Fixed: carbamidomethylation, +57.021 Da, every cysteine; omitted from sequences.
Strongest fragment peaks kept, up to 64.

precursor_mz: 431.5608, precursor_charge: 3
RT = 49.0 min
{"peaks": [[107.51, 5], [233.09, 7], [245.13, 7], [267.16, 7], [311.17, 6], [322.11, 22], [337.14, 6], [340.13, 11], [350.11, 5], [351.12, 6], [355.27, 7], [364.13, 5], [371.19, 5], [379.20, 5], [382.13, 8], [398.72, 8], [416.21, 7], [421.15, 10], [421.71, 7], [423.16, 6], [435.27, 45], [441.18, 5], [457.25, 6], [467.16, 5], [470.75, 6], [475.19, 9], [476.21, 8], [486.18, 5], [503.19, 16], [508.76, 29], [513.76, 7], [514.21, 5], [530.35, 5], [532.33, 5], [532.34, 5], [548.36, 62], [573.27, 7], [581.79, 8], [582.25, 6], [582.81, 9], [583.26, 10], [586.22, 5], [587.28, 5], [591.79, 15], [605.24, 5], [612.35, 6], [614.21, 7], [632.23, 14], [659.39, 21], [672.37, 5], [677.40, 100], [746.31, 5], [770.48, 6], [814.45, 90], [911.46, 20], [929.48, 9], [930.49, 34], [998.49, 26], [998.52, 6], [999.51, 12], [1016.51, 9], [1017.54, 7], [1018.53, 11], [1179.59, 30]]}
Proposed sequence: LYSDHEIFLR [secure]
Modifications: none | Chemical formula: C60H89N15O17 | Mass error: +3.5 ppm | Share of listed intensity explained: 57% | Backbone bonds with an ion: 7 of 9 | Precursor neutral mass: 1291.661 Da | Cleavage: one end was not made by the enzyme | Stretches of unproven order: F8-R10
Interpreted peaks: {"internal SDH-H2O": 322.11, "internal SDH": 340.13, "y_6-H2O++": 398.72, "y_3": 435.27, "internal YSDH": 503.19, "y_8++": 508.76, "y_4-H2O": 530.35, "y_4": 548.36, "y_9-NH3++": 581.79, "y_5-H2O": 659.39, "y_5": 677.40, "y_6": 814.45, "y_7-H2O": 911.46, "y_7": 929.48, "y_8-H2O": 998.52, "y_8": 1016.51, "y_9": 1179.59}

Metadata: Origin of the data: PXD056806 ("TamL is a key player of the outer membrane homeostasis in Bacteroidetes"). The sample is from Flavobacterium johnsoniae. Digestion was done with trypsin. Source instrument: timsTOF Pro.